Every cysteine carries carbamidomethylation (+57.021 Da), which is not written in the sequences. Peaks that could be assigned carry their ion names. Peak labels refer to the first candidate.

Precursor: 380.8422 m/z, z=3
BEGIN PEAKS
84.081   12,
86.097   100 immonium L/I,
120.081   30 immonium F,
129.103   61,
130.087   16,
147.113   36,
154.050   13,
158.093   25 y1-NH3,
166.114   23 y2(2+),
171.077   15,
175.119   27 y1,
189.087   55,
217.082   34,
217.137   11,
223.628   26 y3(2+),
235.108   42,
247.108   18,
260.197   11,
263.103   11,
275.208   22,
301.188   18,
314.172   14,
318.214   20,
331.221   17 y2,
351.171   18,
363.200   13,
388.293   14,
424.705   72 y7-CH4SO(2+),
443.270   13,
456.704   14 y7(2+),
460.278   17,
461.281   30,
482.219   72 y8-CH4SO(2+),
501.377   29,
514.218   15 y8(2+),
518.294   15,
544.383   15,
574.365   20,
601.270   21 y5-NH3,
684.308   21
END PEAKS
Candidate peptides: {"IDFM[+15.9949]GDDRR": "confident, 99%"}
Matched intensity: 42%

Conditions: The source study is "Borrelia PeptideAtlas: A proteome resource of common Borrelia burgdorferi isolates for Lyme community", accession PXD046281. The analysed material came from Borreliella burgdorferi. Sample conditions: run type: fraction series; strain: B31-5A4; extract: total proteome, high pH reversed-phase fractionation; fraction: fraction 8.